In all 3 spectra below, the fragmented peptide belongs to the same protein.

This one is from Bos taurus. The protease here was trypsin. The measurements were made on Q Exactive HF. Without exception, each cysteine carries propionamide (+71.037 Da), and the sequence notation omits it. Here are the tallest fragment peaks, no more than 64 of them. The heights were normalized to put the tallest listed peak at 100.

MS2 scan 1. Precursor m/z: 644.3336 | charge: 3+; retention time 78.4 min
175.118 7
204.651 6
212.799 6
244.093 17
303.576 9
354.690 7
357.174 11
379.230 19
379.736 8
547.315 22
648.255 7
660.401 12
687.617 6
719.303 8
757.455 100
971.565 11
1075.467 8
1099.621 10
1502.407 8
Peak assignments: y1+ (175.12); QD internal (244.09); LQD internal (357.17); y7++ (379.23); y5+ (547.32); b6+ (648.26); y6+ (660.40); b7+ (719.30); y7+ (757.46); y9+ (971.57); b10+ (1075.47); y10+ (1099.62)
Top hit: AQDDAFALQDVPLSSVVR (prob. 0.99)

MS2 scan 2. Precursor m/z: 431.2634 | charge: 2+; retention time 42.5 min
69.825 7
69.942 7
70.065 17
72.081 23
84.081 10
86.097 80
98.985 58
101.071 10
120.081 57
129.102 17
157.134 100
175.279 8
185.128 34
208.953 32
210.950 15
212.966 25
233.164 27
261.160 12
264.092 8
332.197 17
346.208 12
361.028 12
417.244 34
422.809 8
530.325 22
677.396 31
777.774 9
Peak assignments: imm. K-NH3 (84.08); imm. L/I (86.10); imm. Q (101.07); imm. F (120.08); y1-H2O+ (129.10); a2+ (157.13); b2+ (185.13); LF-CO internal (233.16); LF internal (261.16); b3+ (332.20); y3+ (346.21); y4+ (417.24); y5+ (530.33); y6+ (677.40)
Top hit: ALFLAAQK (prob. 0.98)

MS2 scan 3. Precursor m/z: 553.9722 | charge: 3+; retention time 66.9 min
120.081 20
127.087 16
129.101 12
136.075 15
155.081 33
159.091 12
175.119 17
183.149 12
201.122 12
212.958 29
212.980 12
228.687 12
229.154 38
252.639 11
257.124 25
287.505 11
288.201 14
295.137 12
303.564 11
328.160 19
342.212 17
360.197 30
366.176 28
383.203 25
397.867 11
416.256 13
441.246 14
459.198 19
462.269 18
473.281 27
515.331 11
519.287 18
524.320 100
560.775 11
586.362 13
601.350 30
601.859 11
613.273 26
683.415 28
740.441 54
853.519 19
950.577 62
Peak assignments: PG-CO internal (127.09); PG internal (155.08); y1+ (175.12); b3+ (257.12); b4+ (328.16); y6++ (342.21); y3+ (360.20); b5+ (459.20); PGPPL internal (462.27); y4+ (473.28); PGPPLG internal (519.29); y10++ (524.32); y5+ (586.36); y12++ (601.35); b7+ (613.27); y6+ (683.42); y7+ (740.44); y8+ (853.52); y9+ (950.58)
Top hit: AGQAMPGPPLGPILGQR (prob. 0.99)

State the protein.
Large ribosomal subunit protein uL11m (MRPL11, Q2YDI0).

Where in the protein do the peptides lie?
AGQAMPGPPLGPILGQR (26-42), AQDDAFALQDVPLSSVVR (125-142), ALFLAAQK (172-179).

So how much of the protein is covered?
43 of 192 amino acid residues (22%).